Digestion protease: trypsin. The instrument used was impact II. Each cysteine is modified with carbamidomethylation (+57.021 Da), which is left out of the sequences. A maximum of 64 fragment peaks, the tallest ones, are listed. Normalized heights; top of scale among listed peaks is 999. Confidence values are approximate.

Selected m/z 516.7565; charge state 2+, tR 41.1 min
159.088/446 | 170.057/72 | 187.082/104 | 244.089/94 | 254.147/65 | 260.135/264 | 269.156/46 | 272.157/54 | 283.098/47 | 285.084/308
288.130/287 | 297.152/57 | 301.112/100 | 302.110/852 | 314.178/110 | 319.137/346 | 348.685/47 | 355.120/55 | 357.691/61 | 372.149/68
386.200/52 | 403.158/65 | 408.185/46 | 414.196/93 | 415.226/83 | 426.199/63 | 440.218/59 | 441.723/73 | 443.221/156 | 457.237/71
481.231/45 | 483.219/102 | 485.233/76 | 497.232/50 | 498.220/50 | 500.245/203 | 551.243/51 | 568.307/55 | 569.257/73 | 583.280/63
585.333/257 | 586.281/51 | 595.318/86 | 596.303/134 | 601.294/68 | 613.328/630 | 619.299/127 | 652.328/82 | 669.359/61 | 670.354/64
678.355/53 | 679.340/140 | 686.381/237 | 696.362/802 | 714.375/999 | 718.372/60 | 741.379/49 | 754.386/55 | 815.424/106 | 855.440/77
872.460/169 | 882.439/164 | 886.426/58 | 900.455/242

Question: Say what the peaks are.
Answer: y2 = 319.137, b3 = 314.178, b4 = 443.221, b5 = 500.245, b6 = 613.328, b7 = 714.375, b7++ = 357.691, b8 = 900.455, y2-NH3 = 302.110, y3-NH3 = 403.158, b3-NH3 = 297.152, b4-NH3 = 426.199, b5-NH3 = 483.219, b6-H2O = 595.318, b6-NH3 = 596.303, b7-H2O = 696.362, b7-H2O++ = 348.685, b8-H2O = 882.439, b8-H2O++ = 441.723, a4 = 415.226, a6 = 585.333, a7 = 686.381, a8 = 872.460, internal-GLT-H2O = 254.147, internal-GLT = 272.157, internal-TW = 288.130, internal-NEG = 301.112, internal-ANEG = 372.149, internal-NEGL = 414.196

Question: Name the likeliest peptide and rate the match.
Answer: KANEGLTWN
Probability correct: 99%
Close rivals: none in contention

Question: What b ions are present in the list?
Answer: b3, b4, b5, b6, b7 and b8.

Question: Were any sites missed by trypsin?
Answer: 1 altogether: after K1.

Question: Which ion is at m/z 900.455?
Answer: Assignment for m/z 900.455: b8, i.e. the first 8 residues (KANEGLTW), charge 1+.